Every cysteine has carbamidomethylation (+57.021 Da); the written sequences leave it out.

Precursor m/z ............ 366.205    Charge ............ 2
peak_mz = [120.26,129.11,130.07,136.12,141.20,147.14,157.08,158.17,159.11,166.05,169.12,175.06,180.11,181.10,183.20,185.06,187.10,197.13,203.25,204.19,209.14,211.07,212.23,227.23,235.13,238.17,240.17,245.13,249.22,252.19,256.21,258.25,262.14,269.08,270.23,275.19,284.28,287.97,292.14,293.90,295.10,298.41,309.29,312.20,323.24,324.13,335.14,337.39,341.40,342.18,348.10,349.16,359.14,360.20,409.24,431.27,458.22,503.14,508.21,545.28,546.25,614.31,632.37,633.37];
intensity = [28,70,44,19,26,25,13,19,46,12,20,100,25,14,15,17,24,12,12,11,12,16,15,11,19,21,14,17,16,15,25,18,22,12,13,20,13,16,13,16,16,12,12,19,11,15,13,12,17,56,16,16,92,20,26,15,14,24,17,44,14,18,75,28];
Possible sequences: {"VSSVPSR": "confident, 99%"}
Chemical formula: C30H54N10O11; Matched intensity: 42%; Bond coverage: 6 of 6; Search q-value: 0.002; Species: Homo sapiens; Order not shown by the fragments: none
Labelled peaks: {"y1-H2O": 157.08, "a2": 159.11, "b2-H2O": 169.12, "y1": 175.06, "b2": 187.10, "y2-NH3": 245.13, "b3-H2O": 256.21, "y2": 262.14, "y3-NH3": 342.18, "y3": 359.14, "y3 M+1": 360.20, "y4": 458.22, "y5": 545.28, "y5 M+1": 546.25, "y6-H2O": 614.31, "y6": 632.37, "y6 M+1": 633.37}

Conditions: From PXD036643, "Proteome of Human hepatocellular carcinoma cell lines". Sample source (organism): Homo sapiens. Sample conditions: run type: fraction series; strain: HCCLM3; material: cultured cells; health: hepatocellular carcinoma; medium: DMEM with 10% fetal bovine serum; extract: whole-cell lysate tryptic peptides, high-pH reversed-phase fractionated; fraction: 2. The digestion used trypsin. Run on Q Exactive HF, fragmented with HCD. Fragment m/z values are accurate only to about 0.5.